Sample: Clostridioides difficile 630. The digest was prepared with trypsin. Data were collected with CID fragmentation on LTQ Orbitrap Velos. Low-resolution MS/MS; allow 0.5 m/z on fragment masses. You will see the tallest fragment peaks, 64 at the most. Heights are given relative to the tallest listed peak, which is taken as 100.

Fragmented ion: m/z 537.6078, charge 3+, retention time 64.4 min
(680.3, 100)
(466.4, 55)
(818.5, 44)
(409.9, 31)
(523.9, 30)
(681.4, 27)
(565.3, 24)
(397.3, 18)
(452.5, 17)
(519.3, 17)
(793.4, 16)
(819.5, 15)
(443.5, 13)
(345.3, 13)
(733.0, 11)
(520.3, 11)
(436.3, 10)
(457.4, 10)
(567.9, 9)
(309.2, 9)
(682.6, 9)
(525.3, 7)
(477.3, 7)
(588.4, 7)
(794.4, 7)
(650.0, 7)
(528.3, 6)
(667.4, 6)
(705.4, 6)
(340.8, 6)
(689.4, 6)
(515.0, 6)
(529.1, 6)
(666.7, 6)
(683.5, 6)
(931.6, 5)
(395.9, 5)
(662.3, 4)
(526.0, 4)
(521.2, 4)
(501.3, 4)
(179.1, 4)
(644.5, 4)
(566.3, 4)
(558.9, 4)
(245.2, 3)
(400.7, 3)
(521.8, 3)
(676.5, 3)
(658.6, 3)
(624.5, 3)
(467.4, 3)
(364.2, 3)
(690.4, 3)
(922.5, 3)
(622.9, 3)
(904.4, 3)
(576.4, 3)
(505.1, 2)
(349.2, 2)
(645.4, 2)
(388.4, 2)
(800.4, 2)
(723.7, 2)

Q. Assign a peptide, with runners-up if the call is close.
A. LLHIPDELDESAMK
Confidence: very high
Other candidates: n/a

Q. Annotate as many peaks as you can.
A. 680.3 y6 | 466.4 b8²⁺ | 818.5 b7 | 409.9 b7²⁺ | 523.9 b9²⁺ | 681.4 y6 M+1 | 565.3 y5 | 397.3 y7²⁺ | 519.3 y9²⁺ | 793.4 y7 | 819.5 b7 M+1 | 345.3 b6²⁺ | 733.0 b13²⁺ | 436.3 y4 | 457.4 b8-H2O²⁺ | 567.9 y10²⁺ | 477.3 b4 | 588.4 b10²⁺ | 794.4 y7 M+1 | 667.4 b12²⁺ | 689.4 b6 | 931.6 b8 | 662.3 y6-H2O | 566.3 y5 M+1 | 624.5 y11²⁺ | 364.2 b3 | 690.4 b6 M+1 | 922.5 y8 | 904.4 y8-H2O | 349.2 y3 | 800.4 b7-H2O

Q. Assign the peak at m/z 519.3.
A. What appears at m/z 519.3 is y9²⁺, namely the last 9 residues (DELDESAMK), charge 2+.

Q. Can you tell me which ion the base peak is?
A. Peak at m/z 680.3, assigned y6: the last 6 residues (DESAMK), charge 1+.